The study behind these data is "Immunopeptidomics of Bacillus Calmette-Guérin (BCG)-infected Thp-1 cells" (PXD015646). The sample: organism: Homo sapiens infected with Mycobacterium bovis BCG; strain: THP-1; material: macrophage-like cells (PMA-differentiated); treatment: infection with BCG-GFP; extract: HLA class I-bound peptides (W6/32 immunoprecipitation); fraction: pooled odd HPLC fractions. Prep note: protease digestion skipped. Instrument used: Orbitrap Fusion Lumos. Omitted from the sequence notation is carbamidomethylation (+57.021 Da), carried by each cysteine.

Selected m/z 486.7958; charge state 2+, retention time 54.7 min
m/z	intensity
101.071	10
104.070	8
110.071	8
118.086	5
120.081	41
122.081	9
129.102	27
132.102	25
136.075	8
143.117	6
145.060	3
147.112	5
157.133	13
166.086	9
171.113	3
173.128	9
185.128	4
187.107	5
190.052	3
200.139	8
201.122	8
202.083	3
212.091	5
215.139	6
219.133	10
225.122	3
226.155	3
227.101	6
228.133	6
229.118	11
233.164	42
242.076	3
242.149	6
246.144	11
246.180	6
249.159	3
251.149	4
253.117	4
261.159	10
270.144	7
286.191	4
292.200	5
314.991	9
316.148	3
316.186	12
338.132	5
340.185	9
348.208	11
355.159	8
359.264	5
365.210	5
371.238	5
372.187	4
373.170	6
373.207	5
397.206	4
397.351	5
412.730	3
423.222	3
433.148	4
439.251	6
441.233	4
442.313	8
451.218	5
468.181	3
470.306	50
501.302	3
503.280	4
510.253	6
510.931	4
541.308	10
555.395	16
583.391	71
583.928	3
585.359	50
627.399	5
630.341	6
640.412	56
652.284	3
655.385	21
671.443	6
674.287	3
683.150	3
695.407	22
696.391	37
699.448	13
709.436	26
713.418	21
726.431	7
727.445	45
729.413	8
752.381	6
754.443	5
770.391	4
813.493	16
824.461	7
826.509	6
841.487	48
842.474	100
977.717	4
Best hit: TLRVLGSDL-[-0.9840]
Estimated confidence: low
Runners-up: TLRVLSGDL-[-0.9840] (very low)
These differ by one swap of neighbours.
Labelled peaks (best match): 842.474 -> b8, 583.391 -> b5, 640.412 -> b6, 470.306 -> b4, 727.445 -> b7, 709.436 -> b7-H2O, 555.395 -> a5, 699.448 -> a7, 246.144 -> y2, 442.313 -> a4, 824.461 -> b8-H2O, 373.170 -> int(LGSD), 215.139 -> b2, 228.133 -> y2-H2O, 371.238 -> b3, 292.200 -> b5(2+), 372.187 -> y4-H2O, 503.280 -> y5, 412.730 -> b8-H2O(2+)